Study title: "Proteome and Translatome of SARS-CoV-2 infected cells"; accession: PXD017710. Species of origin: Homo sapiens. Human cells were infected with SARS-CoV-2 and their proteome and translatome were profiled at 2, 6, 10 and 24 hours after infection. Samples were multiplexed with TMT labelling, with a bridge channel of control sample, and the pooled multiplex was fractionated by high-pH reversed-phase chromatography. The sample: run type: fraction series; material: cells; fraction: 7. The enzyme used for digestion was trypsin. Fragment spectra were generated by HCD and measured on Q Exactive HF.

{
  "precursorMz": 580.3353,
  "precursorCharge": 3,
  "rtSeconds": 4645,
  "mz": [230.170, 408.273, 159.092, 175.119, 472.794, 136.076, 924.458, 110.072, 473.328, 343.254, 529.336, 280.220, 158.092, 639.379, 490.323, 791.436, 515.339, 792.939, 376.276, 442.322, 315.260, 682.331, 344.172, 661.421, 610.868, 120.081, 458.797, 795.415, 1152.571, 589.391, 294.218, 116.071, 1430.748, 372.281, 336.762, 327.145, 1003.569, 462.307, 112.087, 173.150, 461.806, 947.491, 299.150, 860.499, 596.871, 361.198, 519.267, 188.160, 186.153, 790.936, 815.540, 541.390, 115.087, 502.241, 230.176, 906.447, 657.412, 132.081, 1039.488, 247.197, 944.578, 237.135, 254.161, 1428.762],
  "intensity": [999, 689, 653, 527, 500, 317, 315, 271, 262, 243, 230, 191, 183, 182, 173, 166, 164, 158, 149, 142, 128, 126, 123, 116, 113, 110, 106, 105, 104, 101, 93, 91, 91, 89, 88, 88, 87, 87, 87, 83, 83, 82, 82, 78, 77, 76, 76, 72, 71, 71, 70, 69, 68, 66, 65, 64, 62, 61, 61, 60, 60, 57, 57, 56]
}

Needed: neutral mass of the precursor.
1737.984 Da, the result of (m/z minus 1.00728) times 3.

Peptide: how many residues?
A total of 10 residues.

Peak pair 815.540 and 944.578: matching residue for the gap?
The distance between the peaks is 129.038, which fits the residue mass of glutamate (E), 129.043.

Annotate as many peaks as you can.
175.119: y1 | 361.198: y2 | 519.267: y4 | 682.331: y5 | 795.415: y6 | 924.458: y7 | 1039.488: y8 | 1152.571: y9 | 294.218: b1^2 | 815.540: b3 | 408.273: b3^2 | 944.578: b4 | 472.794: b4^2 | 529.336: b5^2 | 610.868: b6^2 | 639.379: b7^2 | 158.092: y1-NH3 | 344.172: y2-NH3 | 502.241: y4-NH3 | 906.447: y7-H2O | 112.087: R-NH3 immonium | 136.076: Y immonium | 159.092: W immonium | 230.170: cleaved tag

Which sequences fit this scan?
#1 [+229.1629]-K[+229.1629]LDELYGTWR 99%

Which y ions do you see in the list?
y1, y2, y4, y5, y6, y7, y8 and y9.

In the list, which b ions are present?
b1, b3, b4, b5, b6 and b7.

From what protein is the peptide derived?
Large ribosomal subunit protein uL4 (RPL4, P36578), residues 259 to 268.